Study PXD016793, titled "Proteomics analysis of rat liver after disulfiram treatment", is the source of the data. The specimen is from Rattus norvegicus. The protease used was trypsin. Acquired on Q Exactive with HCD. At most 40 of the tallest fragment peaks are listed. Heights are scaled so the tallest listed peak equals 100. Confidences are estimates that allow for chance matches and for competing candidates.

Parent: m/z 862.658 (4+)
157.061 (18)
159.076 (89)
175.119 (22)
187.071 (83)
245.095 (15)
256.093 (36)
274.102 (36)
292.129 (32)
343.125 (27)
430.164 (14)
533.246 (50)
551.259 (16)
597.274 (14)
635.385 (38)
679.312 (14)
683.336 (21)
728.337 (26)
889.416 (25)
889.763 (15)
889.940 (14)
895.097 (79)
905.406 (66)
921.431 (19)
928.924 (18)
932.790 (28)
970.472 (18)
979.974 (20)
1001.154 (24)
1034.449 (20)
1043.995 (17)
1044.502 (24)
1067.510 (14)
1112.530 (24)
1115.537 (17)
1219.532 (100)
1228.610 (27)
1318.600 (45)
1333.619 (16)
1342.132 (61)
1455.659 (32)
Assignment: DASSSGFLPSFQHFATQAIHVGQEPEQW(ox)SSR [likely, 70%]
Annotation:
* 159.076 = a2
* 175.119 = y1
* 187.071 = b2
* 256.093 = b3-H2O
* 274.102 = b3
* 292.129 = int SGF
* 343.125 = b4-H2O
* 430.164 = b5-H2O
* 533.246 = y4-H2O
* 551.259 = y4
* 597.274 = int PSFQH
* 679.312 = y5
* 728.337 = y12^2
* 895.097 = y23^3
* 905.406 = y7
* 932.790 = y24^3
* 970.472 = y17^2
* 1034.449 = y8
* 1043.995 = y18^2
* 1044.502 = y18^2+i
* 1112.530 = y19^2
* 1219.532 = y10
* 1318.600 = y11
* 1333.619 = y23-NH3^2
* 1342.132 = y23^2
* 1455.659 = y12